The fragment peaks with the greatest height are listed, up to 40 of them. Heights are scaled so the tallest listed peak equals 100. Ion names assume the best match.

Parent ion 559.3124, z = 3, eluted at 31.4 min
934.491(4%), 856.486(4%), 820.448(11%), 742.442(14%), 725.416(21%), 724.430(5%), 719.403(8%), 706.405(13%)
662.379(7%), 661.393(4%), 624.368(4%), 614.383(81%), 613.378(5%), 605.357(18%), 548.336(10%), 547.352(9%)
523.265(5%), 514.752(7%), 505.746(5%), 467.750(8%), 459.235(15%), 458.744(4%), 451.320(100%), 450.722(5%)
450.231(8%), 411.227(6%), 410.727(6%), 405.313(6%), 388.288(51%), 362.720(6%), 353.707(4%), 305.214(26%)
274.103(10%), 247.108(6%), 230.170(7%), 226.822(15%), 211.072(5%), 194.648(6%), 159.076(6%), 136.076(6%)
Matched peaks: 451.320 [y1+ +K(tmtpro)]; 614.383 [y2+ +Y]; 742.442 [y3+ +Q]; 856.486 [y4+ +N]; 159.076 [b2+ +TG]; 274.103 [b3+ +D]; 706.405 [b4+ +K(tmtpro)]; 353.707 [b4++]; 820.448 [b5+ +N]; 410.727 [b5++]; 934.491 [b6+ +N]; 467.750 [b6++]; 724.430 [y3-H2O+]; 725.416 [y3-NH3+]; 458.744 [b6-H2O++]; 459.235 [b6-NH3++]; 523.265 [b7-NH3++]; 547.352 [internal-K(tmtpro)N]; 548.336 [internal-DK(tmtpro)]; 605.357 [internal-GDK(tmtpro)]; 661.393 [internal-K(tmtpro)NN]; 662.379 [internal-DK(tmtpro)N]; 719.403 [internal-GDK(tmtpro)N]; 136.076 [immonium Y]; 305.214 [cleaved tag]
Rank 1: TGDK(tmtpro)NNQYK(tmtpro)
Confidence: 99%
Not ruled out: nothing close
Chemical formula: C60[13C]14H120N16[15N]4O23
Calculated monoisotopic mass: 1674.9186 Da
Mass error: -1.9 ppm
Intensity explained: 74%
Bond coverage: 7 of 8
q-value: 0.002
Neutral mass: 1674.915 Da

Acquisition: The peptides result from digestion with trypsin. MS/MS acquired on Orbitrap Fusion Lumos.